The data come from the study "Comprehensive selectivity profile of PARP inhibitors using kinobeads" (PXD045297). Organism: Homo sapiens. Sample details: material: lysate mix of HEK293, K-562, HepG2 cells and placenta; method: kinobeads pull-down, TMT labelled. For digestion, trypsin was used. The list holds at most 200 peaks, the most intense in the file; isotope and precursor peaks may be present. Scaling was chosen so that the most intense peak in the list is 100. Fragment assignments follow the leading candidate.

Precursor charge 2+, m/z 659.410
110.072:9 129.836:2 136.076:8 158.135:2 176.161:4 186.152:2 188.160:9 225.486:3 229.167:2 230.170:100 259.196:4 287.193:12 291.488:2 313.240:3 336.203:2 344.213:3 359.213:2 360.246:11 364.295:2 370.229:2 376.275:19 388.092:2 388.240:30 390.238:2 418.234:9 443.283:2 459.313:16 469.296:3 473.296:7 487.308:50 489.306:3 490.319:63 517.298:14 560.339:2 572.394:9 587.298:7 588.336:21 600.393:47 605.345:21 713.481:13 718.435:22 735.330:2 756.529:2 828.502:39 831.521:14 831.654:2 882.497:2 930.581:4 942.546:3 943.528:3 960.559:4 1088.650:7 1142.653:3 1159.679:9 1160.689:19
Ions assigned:
230.170	cleaved tag
259.196	a1
287.193	b1
360.246	a2
370.229	b2-H2O
376.275	y1
388.240	b2
459.313	a3
469.296	b3-H2O
473.296	y2-NH3
487.308	b3
490.319	y2
572.394	a4
600.393	b4
605.345	y3
713.481	b5
718.435	y4
828.502	b6
831.521	y5
930.581	y6
942.546	b7
Leading candidate: (+229.16)-GTVIIDNK(+229.16) - 0.99
Modified residues: a TMT 6/10/11-plex tag on the N-terminus and a TMT 6/10/11-plex tag on K8
Calculated monoisotopic mass: 1316.8069 Da
Matched intensity: 74%
Protein: Serine/threonine-protein kinase 16 (STK16, O75716)